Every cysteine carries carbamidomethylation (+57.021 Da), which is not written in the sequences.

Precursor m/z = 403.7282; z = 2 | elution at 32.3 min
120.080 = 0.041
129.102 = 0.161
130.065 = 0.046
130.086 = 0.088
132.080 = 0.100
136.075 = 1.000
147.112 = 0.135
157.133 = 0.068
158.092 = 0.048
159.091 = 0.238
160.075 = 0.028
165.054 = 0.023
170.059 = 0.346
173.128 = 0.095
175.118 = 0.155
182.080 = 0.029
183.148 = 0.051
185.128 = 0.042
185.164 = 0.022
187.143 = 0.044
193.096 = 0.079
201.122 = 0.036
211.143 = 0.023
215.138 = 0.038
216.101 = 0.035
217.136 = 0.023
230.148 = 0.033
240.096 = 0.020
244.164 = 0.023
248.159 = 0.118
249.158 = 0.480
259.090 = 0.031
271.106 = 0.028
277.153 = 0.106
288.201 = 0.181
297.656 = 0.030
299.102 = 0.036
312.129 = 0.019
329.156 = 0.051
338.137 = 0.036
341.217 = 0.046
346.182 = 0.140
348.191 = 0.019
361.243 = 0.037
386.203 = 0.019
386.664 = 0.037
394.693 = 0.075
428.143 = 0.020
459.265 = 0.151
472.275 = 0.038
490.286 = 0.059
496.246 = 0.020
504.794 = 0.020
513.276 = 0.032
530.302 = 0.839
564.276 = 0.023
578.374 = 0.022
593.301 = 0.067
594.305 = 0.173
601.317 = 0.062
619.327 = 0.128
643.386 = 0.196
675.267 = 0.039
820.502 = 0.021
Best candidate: YLALNGR
Confidence: near certain
PTMs: none; Formula: C36H59N11O10; Precursor error: -3.5 ppm; Intensity explained: 51%; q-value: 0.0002; Protein: Myotilin (Myot, Q9JIF9); Location: 461-467; Stretches of unproven order: N5-G6
Fragment ions:
175.12  y_1
346.18  y_3
459.27  y_4
530.30  y_5
643.39  y_6
277.15  b_2
348.19  b_3
158.09  y_1-NH3
329.16  y_3-NH3
513.28  y_5-NH3
249.16  a_2
157.13  int(LA-CO)
185.13  int(LA)
136.08  imm Y

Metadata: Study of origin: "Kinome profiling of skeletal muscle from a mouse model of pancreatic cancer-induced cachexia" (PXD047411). Taxon: Mus musculus. The study examines how pancreatic cancer-induced cachexia changes the active kinome of skeletal muscle. Mice received orthotopic pancreatic cancer cells or a sham surgery. Quadriceps muscle was collected when tumour-bearing mice showed cachexia and was profiled by kinase inhibitor bead enrichment and LC-MS/MS. Experimental condition: strain: C57BL/6J; material: quadriceps muscle; extract: multiplexed kinase inhibitor bead enrichment. Protein digestion was performed with trypsin. Acquired on Q Exactive HF with HCD.